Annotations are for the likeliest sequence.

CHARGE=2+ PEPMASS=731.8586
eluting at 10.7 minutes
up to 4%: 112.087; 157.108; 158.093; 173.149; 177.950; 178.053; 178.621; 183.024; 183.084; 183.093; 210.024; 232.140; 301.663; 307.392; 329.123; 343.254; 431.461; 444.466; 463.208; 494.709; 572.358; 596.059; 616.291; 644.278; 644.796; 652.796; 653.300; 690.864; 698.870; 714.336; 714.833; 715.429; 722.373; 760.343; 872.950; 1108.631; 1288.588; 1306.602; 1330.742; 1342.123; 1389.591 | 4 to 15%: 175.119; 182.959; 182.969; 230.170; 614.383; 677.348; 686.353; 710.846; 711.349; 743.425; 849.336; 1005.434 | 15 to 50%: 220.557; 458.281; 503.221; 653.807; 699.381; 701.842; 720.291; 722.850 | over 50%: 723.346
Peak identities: 175.119 [y1 +R], 232.140 [y2 +G], 463.208 [y4 +AC[Carbamidomethyl]], 720.291 [y6 +PC[Carbamidomethyl]], 849.336 [y7 +E], 1005.434 [y8 +R], 503.221 [y8 2+], 343.254 [b1 +[TMT6plex]-I], 458.281 [b2 +D], 614.383 [b3 +R], 743.425 [b4 +E], 616.291 [b8 2+], 1288.588 [b9 +G], 644.796 [b9 2+], 157.108 [y1-H2O], 158.093 [y1-NH3], 494.709 [y8-NH3 2+], 715.429 [a4], 722.850 [precursor-H2O 2+], 723.346 [precursor-NH3 2+], 112.087 [Imm-R-NH3], 230.170 [whole tag]
Candidate: [TMT6plex]-IDREPC[Carbamidomethyl]AC[Carbamidomethyl]GR
ID confidence: very strong
Alternative assignments: nothing close
Mods: a TMT 6/10/11-plex tag on the N-terminus, carbamidomethylation on C6 and carbamidomethylation on C8
Elemental formula: C55[13C]4H100N19[15N]O19S2
Theoretical neutral mass: 1461.7020 Da
Mass error: +0.5 ppm
Intensity explained: 57%
Cleavages seen: 7 of 9
Specificity: one end was not made by the enzyme
Stretches of unproven order: P5-C6, A7-C8

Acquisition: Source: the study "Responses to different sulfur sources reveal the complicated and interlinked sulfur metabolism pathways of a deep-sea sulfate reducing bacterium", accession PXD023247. This sample is of Oceanidesulfovibrio marinus origin. Conditions of this sample: run type: fraction series; strain: CS1; material: cells. Proteolysis was carried out with trypsin. Spectra from Q Exactive Plus, fragmentation method HCD.